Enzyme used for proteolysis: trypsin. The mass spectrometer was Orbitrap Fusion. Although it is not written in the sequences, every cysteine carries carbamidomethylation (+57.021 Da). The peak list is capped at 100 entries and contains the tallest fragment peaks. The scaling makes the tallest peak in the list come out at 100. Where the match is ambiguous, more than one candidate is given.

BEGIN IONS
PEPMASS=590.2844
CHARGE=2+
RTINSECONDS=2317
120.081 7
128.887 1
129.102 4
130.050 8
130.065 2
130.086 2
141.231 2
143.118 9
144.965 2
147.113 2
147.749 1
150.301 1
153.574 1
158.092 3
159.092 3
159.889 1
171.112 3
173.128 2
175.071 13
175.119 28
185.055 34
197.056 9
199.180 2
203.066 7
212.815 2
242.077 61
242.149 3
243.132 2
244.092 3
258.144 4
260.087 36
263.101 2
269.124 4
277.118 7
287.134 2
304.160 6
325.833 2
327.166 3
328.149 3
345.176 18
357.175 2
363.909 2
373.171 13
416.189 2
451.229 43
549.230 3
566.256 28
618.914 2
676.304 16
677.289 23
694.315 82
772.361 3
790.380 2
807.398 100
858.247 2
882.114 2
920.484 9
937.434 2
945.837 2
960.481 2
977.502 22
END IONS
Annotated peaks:
  120.08 imm(F)
  143.12 internal-GL-CO
  158.09 y_1-NH3
  171.11 internal-GL
  175.07 a_2
  175.12 y_1
  185.06 b_2-H2O
  203.07 b_2
  242.08 b_3-H2O
  242.15 internal-IQ
  244.09 internal-QD
  258.14 internal-SGL
  260.09 b_3
  263.10 internal-DF
  277.12 internal-FE
  287.13 y_2-NH3
  304.16 y_2
  345.18 a_4
  357.18 internal-IQD
  373.17 b_4
  451.23 y_3
  549.23 y_4-NH3
  566.26 y_4
  676.30 y_5-H2O
  677.29 y_5-NH3
  694.32 y_5
  807.40 y_6
  920.48 y_7
  960.48 y_8-NH3
  977.50 y_8
Call: DSGLIQDFER
Match confidence: firm, 99%
Mods: none | Molecular formula: C50H78N14O19 | Theoretical neutral mass: 1178.5568 Da | Precursor error: -2.1 ppm | Matched intensity: 88% | Order not fixed by the main ion series: D1-S2